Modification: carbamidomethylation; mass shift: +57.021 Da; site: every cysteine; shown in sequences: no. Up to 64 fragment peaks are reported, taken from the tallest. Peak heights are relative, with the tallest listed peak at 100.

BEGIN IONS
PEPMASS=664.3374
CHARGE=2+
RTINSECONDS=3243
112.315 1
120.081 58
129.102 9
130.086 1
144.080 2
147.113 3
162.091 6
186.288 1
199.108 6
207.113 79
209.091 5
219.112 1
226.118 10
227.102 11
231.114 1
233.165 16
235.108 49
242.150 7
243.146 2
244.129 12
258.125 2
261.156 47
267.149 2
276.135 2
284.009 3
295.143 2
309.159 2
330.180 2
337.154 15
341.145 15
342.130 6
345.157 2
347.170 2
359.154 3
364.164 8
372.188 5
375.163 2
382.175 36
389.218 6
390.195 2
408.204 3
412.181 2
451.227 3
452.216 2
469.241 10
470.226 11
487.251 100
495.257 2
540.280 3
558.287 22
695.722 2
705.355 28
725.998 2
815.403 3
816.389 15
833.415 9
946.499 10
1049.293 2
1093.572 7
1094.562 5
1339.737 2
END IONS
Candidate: SFFLQFAPENK, high
Mods: none
Chemical formula: C64H90N14O17
Calculated monoisotopic mass: 1326.6608 Da
Explained intensity: 87%
Bonds covered: 9 of 10
From protein: Protein kintoun (DNAAF2, Q9NVR5)
Stretches of unproven order: S1-F2
Assigned peaks: 120.081 -> Imm-F | 129.102 -> y1-H2O | 130.086 -> y1-NH3 | 147.113 -> y1 | 199.108 -> internal PE-CO | 207.113 -> a2 | 209.091 -> internal PE-H2O | 219.112 -> internal FA | 227.102 -> internal PE | 235.108 -> b2 | 242.150 -> internal LQ | 243.146 -> y2-H2O | 244.129 -> y2-NH3 | 261.156 -> y2 | 267.149 -> internal FF-CO | 276.135 -> internal QF | 295.143 -> internal FF | 341.145 -> internal PEN | 347.170 -> internal QFA | 364.164 -> b3-H2O | 372.188 -> y3-H2O | 382.175 -> b3 | 389.218 -> internal FLQ | 390.195 -> y3 | 408.204 -> y7-H2O^2+ | 412.181 -> internal APEN | 469.241 -> y4-H2O | 470.226 -> y4-NH3 | 487.251 -> y4 | 495.257 -> b4 | 540.280 -> y5-H2O | 558.287 -> y5 | 705.355 -> y6 | 815.403 -> y7-H2O | 816.389 -> y7-NH3 | 833.415 -> y7 | 946.499 -> y8 | 1093.572 -> y9

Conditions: Sampled organism(s): Homo sapiens. The peptide ions were fragmented by HCD.